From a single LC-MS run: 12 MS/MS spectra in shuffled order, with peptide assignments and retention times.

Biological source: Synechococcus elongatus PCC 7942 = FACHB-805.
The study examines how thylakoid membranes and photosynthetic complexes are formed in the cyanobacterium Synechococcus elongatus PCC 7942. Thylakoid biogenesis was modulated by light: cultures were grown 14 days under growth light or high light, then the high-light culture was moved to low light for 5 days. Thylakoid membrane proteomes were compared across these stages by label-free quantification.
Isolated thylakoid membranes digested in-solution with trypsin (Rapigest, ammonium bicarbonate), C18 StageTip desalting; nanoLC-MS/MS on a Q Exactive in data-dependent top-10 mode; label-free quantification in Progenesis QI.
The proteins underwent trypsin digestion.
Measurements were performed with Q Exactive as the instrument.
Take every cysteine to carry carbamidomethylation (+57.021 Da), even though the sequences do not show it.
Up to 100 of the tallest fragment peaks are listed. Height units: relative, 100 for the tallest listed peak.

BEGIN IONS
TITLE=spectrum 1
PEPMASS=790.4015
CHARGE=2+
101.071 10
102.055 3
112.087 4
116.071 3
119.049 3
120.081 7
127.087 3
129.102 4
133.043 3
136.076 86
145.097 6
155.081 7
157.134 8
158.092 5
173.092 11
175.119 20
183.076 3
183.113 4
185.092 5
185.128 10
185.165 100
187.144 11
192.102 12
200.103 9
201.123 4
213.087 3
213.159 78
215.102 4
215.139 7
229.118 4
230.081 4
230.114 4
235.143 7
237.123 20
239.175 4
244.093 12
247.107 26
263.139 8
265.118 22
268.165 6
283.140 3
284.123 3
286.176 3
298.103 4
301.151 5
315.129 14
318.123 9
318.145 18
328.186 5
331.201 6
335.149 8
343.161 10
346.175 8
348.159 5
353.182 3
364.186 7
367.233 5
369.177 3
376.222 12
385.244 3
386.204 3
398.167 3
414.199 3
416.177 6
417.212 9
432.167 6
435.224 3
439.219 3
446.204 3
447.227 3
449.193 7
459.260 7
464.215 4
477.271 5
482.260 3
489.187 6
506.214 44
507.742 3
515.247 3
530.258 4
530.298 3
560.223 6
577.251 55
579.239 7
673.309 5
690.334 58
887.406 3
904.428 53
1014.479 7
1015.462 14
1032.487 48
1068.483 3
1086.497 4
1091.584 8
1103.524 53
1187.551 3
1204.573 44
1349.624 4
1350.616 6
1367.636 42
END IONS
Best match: IVYTAQDVLAGNCR - confident, 99%
Identified fragments:
a2	185.165
immonium Y	136.076
b2	213.159
y6	690.334
y5	577.251
y8	904.428
y10	1103.524
y9	1032.487
y4	506.214
y11	1204.573
y12	1367.636
internal YT-H2O	247.107
internal YT	265.118
internal YT-CO	237.123
y1	175.119
internal AQD	315.129
y9-NH3	1015.462
b3	376.222
internal QD	244.093
internal TA	173.092
internal QDV	343.161
internal LA	185.128
immonium Q	101.071
internal AQ	200.103
y2-NH3	318.123
internal VY	263.139
internal VYT-H2O	346.175
internal LA-CO	157.134
y2	335.149
y3	449.193
y9-H2O	1014.479
internal VY-CO	235.143
b4-H2O	459.260
internal VYT	364.186
internal TA-H2O	155.081
internal TAQD	416.177
internal TA-CO	145.097
y3-NH3	432.167
y4-NH3	489.187
y12-NH3	1350.616
y5-NH3	560.223
y1-NH3	158.092
y6-NH3	673.309
internal DVL	328.186
b4	477.271
internal TAQ	301.151
internal YTAQ	464.215
immonium R-NH3	112.087
internal DV	215.102
y12-H2O	1349.624
y10-NH3	1086.497
internal AQDV	414.199
immonium C(cam)	133.043
y8-NH3	887.406
internal TAQ-H2O	283.140
b5-H2O	530.298
y9-H2O 2+	507.742
internal VYTA	435.224
y11-NH3	1187.551
Eluted at 46.3 min

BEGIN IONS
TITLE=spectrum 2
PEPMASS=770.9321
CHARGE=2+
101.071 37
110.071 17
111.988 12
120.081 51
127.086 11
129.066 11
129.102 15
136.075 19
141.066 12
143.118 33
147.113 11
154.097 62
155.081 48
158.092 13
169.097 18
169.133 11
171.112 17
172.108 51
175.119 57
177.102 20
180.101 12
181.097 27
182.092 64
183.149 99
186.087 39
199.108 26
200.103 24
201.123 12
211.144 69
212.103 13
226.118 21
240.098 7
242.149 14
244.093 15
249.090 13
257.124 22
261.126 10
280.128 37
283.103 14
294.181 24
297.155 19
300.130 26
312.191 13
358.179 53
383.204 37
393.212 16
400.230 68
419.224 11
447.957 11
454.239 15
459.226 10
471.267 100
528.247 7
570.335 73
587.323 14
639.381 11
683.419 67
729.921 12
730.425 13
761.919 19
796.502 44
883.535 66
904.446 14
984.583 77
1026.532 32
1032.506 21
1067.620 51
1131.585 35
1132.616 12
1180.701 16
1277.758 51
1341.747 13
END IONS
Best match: QAPLM[Oxidation]TSLLVAPQR - confident, 99%
Identified fragments:
y4	471.267
internal PL-CO	183.149
y9	984.583
y5	570.335
internal PL	211.144
y3	400.230
y6	683.419
y8	883.535
b2-H2O	182.092
y1	175.119
internal PLM[Oxidation]	358.179
a2	172.108
y12-CH4SO	1277.758
y10-CH4SO	1067.620
y7	796.502
y3-NH3	383.204
a1	101.071
b3-NH3	280.128
internal VA-CO	143.118
b2	200.103
internal PQ	226.118
prec-H2O 2+	761.919
b3	297.155
internal AP	169.097
internal VA	171.112
y11-CH4SO	1180.701
b4-NH3	393.212
y4-NH3	454.239
y1-NH3	158.092
y12	1341.747
internal M[Oxidation]T	249.090
internal SL	201.123
internal LM[Oxidation]	261.126
internal PLM[Oxidation]T	459.226
Eluted at 49.5 min

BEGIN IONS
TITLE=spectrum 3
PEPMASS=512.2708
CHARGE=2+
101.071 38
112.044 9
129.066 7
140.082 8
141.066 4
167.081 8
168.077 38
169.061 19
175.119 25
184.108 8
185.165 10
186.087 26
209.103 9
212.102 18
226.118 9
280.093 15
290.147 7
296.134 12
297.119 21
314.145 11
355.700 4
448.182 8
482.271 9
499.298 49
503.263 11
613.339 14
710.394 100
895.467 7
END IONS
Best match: QGQPNPQVR - confident, 99%
Identified fragments:
y6	710.394
y4	499.298
a1	101.071
b2-H2O	168.077
b2	186.087
y1	175.119
b3-NH3	297.119
b2-NH3	169.061
internal PN	212.102
y5	613.339
b3-H2O	296.134
b3	314.145
prec-H2O 2+	503.263
y4-NH3	482.271
internal QP	226.118
internal PN-CO	184.108
y8	895.467
y6 2+	355.700
Eluted at 19.9 min

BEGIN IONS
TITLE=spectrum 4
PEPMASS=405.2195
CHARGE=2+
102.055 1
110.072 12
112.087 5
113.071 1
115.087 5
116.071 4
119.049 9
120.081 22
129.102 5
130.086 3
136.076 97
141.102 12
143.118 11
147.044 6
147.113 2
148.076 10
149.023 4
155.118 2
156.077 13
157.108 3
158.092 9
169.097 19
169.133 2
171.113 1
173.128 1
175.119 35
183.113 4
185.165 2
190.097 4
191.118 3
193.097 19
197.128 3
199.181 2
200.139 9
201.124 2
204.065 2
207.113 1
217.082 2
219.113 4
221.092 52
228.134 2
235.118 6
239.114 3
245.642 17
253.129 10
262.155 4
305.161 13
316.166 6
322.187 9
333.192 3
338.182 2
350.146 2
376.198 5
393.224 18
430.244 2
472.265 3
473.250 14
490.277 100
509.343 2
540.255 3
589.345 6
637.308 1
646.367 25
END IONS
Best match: YGVPAFR - confident, 99%
Identified fragments:
y4	490.277
immonium Y	136.076
b2	221.092
y1	175.119
y6	646.367
immonium F	120.081
internal PA	169.097
a2	193.097
y3	393.224
y4 2+	245.642
y4-NH3	473.250
y2-NH3	305.161
internal PA-CO	141.102
y2	322.187
y1-NH3	158.092
y5	589.345
internal PAF	316.166
y3-NH3	376.198
immonium R-NH3	112.087
internal AF	219.113
internal VP	197.128
internal AF-CO	191.118
y4-H2O	472.265
y1-H2O	157.108
internal VP-CO	169.133
Eluted at 39.8 min

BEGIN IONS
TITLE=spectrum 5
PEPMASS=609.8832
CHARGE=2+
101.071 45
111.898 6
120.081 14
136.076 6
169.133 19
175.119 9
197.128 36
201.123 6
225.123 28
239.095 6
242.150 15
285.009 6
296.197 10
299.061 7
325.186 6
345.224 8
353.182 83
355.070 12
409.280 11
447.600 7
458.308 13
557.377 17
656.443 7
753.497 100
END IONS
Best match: [Gln->pyro-Glu]-QLQLPVVLVAR - confident, 99%
Identified fragments:
y7	753.497
b3	353.182
immonium Q	101.071
a2	197.128
b2	225.123
y5	557.377
internal LQ	242.150
y4	458.308
internal LPVV	409.280
internal PVV	296.197
y1	175.119
y3	345.224
y6	656.443
a3	325.186
Eluted at 79.7 min

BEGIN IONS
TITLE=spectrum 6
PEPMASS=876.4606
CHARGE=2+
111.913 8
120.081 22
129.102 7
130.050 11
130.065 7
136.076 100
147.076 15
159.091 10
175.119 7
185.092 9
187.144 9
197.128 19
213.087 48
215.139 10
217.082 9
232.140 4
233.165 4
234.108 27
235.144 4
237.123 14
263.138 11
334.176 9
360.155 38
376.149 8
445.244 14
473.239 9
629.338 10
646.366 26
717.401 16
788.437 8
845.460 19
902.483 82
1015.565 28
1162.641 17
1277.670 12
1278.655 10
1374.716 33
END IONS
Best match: LTYPDFLGGAAPLGFGR - confident, 99%
Identified fragments:
immonium Y	136.076
y10	902.483
internal PD	213.087
internal PDF	360.155
y14	1374.716
y11	1015.565
y6	646.366
immonium F	120.081
y9	845.460
b2-H2O	197.128
y12	1162.641
y7	717.401
y13	1277.670
b2	215.139
y6-NH3	629.338
internal PDFL	473.239
a2	187.144
internal PD-CO	185.092
internal YPD	376.149
y8	788.437
y1	175.119
y2	232.140
Eluted at 71.9 min

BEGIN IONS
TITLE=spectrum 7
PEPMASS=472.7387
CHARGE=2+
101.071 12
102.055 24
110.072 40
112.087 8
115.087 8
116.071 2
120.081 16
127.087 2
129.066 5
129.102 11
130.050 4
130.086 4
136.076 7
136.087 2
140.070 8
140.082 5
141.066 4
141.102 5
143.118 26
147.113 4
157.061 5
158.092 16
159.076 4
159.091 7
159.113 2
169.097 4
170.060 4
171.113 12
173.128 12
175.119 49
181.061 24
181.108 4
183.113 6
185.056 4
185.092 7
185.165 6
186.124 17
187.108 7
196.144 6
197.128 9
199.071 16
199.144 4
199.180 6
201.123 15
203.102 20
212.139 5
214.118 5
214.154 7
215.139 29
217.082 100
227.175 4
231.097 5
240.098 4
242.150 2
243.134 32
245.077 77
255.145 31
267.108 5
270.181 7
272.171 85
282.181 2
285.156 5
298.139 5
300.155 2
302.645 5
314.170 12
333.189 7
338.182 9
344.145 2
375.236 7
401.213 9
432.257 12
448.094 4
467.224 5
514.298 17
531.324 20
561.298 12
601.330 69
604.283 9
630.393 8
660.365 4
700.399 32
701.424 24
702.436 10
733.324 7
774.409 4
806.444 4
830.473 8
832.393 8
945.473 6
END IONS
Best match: DEVSLEPR - confident, 99%
Identified fragments:
a2	217.082
y2	272.171
b2	245.077
y5	601.330
y1	175.119
y6	700.399
internal LE	243.134
y2-NH3	255.145
internal LE-CO	215.139
immonium E	102.055
y4	514.298
y1-NH3	158.092
internal SL	201.123
internal SL-CO	173.128
y3	401.213
immonium R-NH3	112.087
internal VS	187.108
internal SL-H2O	183.113
internal VS-H2O	169.097
b3	344.145
internal VS-CO	159.113
Eluted at 33.4 min

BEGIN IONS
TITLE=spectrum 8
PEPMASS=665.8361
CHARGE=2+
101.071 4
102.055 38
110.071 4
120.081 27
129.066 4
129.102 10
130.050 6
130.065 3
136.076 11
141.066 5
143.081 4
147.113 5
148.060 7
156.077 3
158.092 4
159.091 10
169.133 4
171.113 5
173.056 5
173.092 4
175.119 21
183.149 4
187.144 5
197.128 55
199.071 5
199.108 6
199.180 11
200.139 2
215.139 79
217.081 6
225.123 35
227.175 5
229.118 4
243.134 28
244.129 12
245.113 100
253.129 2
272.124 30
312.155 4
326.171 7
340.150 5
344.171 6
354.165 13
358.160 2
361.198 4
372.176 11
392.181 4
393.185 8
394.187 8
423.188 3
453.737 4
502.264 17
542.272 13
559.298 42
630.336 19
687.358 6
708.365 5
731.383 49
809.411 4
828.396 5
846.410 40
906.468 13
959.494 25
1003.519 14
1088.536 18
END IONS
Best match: ELELDTAPTWR - confident, 99%
Identified fragments:
a2	215.139
y6	731.383
y4	559.298
y7	846.410
a1	102.055
b2-H2O	225.123
b2	243.134
y8	959.494
y1	175.119
y5	630.336
y9	1088.536
b3-H2O	354.165
y4-NH3	542.272
b3	372.176
immonium W	159.091
y2-NH3	344.171
internal DT	217.081
internal PT	199.108
y7-H2O	828.396
internal ELD-H2O	340.150
internal PT-CO	171.113
internal DT-H2O	199.071
y1-NH3	158.092
internal LD	229.118
internal TA	173.092
y2	361.198
internal ELD	358.160
Eluted at 52.2 min

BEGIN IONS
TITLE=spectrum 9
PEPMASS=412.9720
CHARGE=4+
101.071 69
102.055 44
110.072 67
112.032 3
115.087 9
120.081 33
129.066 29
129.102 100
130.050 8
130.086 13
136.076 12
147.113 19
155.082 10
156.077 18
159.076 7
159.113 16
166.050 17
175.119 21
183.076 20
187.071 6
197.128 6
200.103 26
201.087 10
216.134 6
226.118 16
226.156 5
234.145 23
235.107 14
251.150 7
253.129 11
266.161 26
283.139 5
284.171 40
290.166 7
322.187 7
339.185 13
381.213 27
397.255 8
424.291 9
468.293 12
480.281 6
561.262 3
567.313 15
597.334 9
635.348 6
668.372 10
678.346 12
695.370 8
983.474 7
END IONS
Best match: AQIKPQGEEAEAIHK - confident, 99%
Identified fragments:
y1-H2O	129.102
immonium Q	101.071
immonium H	110.072
immonium E	102.055
y2	284.171
y2-H2O	266.161
b2	200.103
b2-NH3	183.076
y1	147.113
y1-NH3	130.086
y4	468.293
y6	668.372
y5	597.334
y3	397.255
internal AIH	322.187
y9	983.474
y5-H2O 2+	290.166
internal PQG	283.139
Eluted at 25.3 min

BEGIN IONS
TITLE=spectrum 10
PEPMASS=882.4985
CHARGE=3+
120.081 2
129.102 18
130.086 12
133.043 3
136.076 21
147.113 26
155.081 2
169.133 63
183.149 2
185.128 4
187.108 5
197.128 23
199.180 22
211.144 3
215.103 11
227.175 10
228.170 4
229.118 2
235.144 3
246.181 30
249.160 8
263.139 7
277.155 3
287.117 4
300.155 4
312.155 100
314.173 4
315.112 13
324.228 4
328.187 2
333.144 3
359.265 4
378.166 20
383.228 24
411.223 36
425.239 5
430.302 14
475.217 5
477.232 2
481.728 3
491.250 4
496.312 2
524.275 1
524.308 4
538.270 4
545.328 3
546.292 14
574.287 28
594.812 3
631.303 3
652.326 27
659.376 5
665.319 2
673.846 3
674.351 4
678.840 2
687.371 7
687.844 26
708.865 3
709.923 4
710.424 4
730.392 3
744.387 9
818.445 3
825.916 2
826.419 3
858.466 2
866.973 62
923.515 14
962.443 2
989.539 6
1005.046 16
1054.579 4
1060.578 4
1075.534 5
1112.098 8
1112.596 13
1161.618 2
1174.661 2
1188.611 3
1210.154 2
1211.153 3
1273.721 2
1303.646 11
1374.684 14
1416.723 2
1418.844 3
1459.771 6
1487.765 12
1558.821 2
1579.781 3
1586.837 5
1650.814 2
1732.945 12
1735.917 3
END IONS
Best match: LLPVDVYIPGCPPRPEAIIDAIVK - confident, 99%
Identified fragments:
internal PVD	312.155
y16 2+	866.973
internal PVDV	411.223
y2	246.181
internal PVDVY	574.287
y1	147.113
a2	199.180
immonium Y	136.076
internal DVY	378.166
y1-H2O	129.102
y18 2+	1005.046
y4	430.302
y17 2+	923.515
y20 2+ 13C	1112.596
internal PGC	315.112
y1-NH3	130.086
y16	1732.945
b2	227.175
y20 2+	1112.098
internal PVDVYI	687.371
internal LPVD	425.239
y13 2+ 13C	710.424
internal IDA	300.155
y13 2+	709.923
y2-H2O	228.170
internal DVYI	491.250
internal PEAII	524.308
y3	359.265
y19 2+	1054.579
b3	324.228
internal VDV	314.173
y13	1418.844
immonium C(cam)	133.043
y5	545.328
y15 2+	818.445
internal PGCPPR	665.319
internal VDVY	477.232
y16-NH3 2+	858.466
y22 2+	1210.154
Eluted at 76.5 min

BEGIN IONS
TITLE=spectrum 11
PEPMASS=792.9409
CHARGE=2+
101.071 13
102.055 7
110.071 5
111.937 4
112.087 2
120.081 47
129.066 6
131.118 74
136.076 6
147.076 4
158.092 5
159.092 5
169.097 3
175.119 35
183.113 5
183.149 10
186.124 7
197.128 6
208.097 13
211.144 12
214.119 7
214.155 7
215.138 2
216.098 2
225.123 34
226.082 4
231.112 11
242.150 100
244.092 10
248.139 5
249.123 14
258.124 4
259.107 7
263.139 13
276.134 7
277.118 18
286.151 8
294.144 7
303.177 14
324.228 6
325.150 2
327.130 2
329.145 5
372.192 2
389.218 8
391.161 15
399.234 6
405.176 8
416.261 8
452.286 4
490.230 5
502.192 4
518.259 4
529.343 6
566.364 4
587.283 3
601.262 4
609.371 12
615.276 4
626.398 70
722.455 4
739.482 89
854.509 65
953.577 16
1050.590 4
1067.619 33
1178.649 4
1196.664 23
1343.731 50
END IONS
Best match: LQFENVDLPLLQR - confident, 99%
Identified fragments:
b2	242.150
y6	739.482
y5	626.398
y7	854.509
y11	1343.731
immonium F	120.081
y1	175.119
b2-NH3	225.123
y9	1067.619
y10	1196.664
internal FE	277.118
y8	953.577
internal FEN	391.161
y2	303.177
internal FE-CO	249.123
immonium Q	101.071
y5-NH3	609.371
internal LP	211.144
internal EN	244.092
internal LP-CO	183.149
b3	389.218
y3	416.261
internal QFE	405.176
y2-NH3	286.151
internal FE-H2O	259.107
internal NV-CO	186.124
immonium E	102.055
internal NV	214.119
a2	214.155
internal QF	276.134
y3-NH3	399.234
internal LPL	324.228
y4	529.343
y1-NH3	158.092
internal QF-CO	248.139
internal NVD	329.145
internal FENV	490.230
b5-NH3	615.276
internal EN-H2O	226.082
y6-NH3	722.455
y9-NH3	1050.590
b4	518.259
internal PLLQ	452.286
y10-H2O	1178.649
immonium R-NH3	112.087
b3-NH3	372.192
internal EN-CO	216.098
Eluted at 66.9 min

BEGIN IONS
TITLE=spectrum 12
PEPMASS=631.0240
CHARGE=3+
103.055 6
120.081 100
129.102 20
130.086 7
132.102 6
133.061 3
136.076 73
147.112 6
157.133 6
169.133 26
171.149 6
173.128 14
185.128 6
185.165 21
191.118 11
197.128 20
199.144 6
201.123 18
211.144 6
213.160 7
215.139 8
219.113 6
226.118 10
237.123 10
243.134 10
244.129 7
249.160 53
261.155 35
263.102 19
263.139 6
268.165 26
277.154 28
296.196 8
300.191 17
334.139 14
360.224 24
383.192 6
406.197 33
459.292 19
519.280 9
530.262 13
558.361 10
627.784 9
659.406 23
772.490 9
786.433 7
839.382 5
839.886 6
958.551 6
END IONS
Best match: YIELPVAFDALTVVVNK - confident, 99%
Identified fragments:
immonium F	120.081
immonium Y	136.076
a2	249.160
y2	261.155
b3	406.197
b2	277.154
internal PVA	268.165
internal PV-CO	169.133
y3	360.224
y6	659.406
internal PV	197.128
y1-H2O	129.102
y4	459.292
internal FD	263.102
internal TV	201.123
internal TVV	300.191
internal AFD	334.139
internal TV-CO	173.128
internal PVAFD	530.262
internal AF-CO	191.118
internal IE	243.134
y5	558.361
b4	519.280
y7	772.490
internal LT	215.139
b7	786.433
y1-NH3	130.086
y2-NH3	244.129
internal LP	211.144
internal VV	199.144
internal AL-CO	157.133
y9	958.551
internal VV-CO	171.149
internal AL	185.128
internal AF	219.113
y1	147.112
Eluted at 79.0 min